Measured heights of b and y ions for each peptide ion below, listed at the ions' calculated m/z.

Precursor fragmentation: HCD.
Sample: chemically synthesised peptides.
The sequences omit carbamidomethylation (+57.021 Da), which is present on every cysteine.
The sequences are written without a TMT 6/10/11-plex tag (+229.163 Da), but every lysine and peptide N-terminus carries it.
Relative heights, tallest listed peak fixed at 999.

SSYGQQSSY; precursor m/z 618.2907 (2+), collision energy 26
182.081 380 y1
269.113 430 y2
356.145 110 y3
404.234 70 b2
567.298 509 b3
624.319 350 b4
752.378 999 b5
880.436 829 b6
967.468 619 b7
1054.500 150 b8

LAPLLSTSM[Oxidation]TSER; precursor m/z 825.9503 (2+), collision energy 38
175.119 290 y1
304.162 30 y2
343.254 999 b1
391.194 160 y3
414.291 919 b2
492.241 60 y4
511.344 70 b3
624.428 190 b4
737.512 150 b5
824.544 80 b6
914.388 20 y8
925.592 40 b7
1012.624 30 b8
1027.472 20 y9
1237.609 70 y11
1308.646 20 y12

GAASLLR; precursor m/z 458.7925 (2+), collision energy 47
175.119 999 y1
287.192 140 b1
288.203 90 y2
358.229 300 b2
429.266 599 b3
516.298 969 b4
559.356 30 y5
629.382 90 b5
630.393 40 y6

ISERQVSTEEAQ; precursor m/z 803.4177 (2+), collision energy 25
147.076 260 y1
218.114 180 y2
343.254 200 b1
347.156 40 y3
430.286 30 b2
471.782 70 b6^2+
476.199 30 y4
515.298 50 b7^2+
559.329 80 b3
565.822 50 b8^2+
577.246 20 y5
630.343 350 b9^2+
664.278 40 y6
694.865 859 b10^2+
715.430 30 b4
730.383 999 b11^2+
843.489 20 b5
1029.589 10 b7
1259.679 10 b9
1263.581 40 y11
1388.722 20 b10